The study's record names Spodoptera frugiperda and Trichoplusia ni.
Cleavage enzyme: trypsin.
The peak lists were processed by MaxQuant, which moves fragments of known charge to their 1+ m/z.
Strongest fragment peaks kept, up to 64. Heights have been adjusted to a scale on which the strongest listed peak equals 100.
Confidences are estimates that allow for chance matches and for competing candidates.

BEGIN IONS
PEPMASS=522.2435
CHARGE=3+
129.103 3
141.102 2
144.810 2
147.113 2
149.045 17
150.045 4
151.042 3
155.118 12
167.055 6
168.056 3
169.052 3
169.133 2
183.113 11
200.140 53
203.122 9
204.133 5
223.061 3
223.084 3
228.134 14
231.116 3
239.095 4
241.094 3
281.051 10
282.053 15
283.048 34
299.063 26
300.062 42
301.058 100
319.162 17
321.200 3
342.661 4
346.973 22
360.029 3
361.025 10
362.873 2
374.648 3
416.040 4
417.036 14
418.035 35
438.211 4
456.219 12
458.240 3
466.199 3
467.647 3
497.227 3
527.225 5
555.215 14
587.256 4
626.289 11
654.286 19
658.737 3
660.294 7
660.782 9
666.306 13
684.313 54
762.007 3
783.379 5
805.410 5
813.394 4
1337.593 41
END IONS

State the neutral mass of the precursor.
Take the m/z, subtract 1.00728, multiply what remains by 3, and you get 1563.709 Da.

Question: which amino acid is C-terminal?
K, lysine.

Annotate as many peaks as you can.
129.103: y1-H2O+, 147.113: y1+, 200.140: a2+, 204.133: y2+, 228.134: b2+, 319.162: y3+, 342.661: y6++, 438.211: y4-H2O+, 456.219: y4+, 587.256: y5+, 660.294: y12-H2O++, 660.782: y12-NH3++, 684.313: y6+, 783.379: y7+, 1337.593: y12+

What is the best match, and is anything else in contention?
NLSTDNHVPMHN[Deamidated]GK (confidence 99%)

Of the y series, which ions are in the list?
y1, y2, y3, y4, y5, y6, y7 and y12.

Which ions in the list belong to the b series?
b2.